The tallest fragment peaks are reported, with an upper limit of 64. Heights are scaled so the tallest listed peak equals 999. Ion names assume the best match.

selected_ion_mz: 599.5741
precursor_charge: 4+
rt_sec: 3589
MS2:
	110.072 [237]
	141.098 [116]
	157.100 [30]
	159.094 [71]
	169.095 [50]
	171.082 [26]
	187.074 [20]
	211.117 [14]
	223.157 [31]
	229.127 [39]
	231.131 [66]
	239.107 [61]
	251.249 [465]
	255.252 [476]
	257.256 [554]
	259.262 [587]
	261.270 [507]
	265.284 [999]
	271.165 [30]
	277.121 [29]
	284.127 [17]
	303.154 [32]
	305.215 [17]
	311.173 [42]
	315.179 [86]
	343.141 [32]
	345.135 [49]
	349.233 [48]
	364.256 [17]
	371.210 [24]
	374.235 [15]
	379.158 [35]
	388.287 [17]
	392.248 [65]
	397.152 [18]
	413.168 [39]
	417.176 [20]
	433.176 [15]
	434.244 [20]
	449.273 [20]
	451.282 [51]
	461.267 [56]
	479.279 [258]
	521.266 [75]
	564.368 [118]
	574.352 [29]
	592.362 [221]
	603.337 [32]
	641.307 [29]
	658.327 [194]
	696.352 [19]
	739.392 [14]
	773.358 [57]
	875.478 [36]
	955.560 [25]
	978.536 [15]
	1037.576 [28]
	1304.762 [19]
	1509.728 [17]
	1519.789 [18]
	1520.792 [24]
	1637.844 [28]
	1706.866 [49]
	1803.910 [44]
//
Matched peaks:
| m/z | ion |
|---|---|
| 479.279 | b2+ |
| 110.072 | imm H |
| 592.362 | b3+ |
| 658.327 | y6+ |
| 564.368 | a3+ |
| 315.179 | y3-H2O+ |
| 521.266 | y5+ |
| 392.248 | b1+ |
| 773.358 | y7+ |
| 461.267 | b2-H2O+ |
| 451.282 | a2+ |
| 1706.866 | y13+ |
| 1803.910 | y14+ |
| 413.168 | internal PADE |
| 875.478 | b6+ |
| 603.337 | y8++ |
| 574.352 | b3-H2O+ |
| 641.307 | y6-NH3+ |
| 1520.792 | y11+ |
| 434.244 | y4+ |
| 305.215 | cleaved tag |
| 364.256 | a1+ |
| 284.127 | internal PAD |
Peptide call: [TMTpro]-SSLPADESVK[TMTpro]DHSTTGR
Posterior probability: 99%
Mods: a TMTpro tag on the N-terminus and a TMTpro tag on K10
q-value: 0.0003
Source protein: Protein sel-1 homolog 1 (Sel1l, G3HA80)
Species: Cricetulus griseus
Neutral mass: 2394.267 Da

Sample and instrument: The sample was taken from Cricetulus griseus. Sample details: run type: fraction series; strain: CHO-K1 GS; material: cells; extract: tryptic peptides, high pH reversed-phase fraction; fraction: fraction 2. Proteolytic enzyme: trypsin. The measurements were made on timsTOF Pro.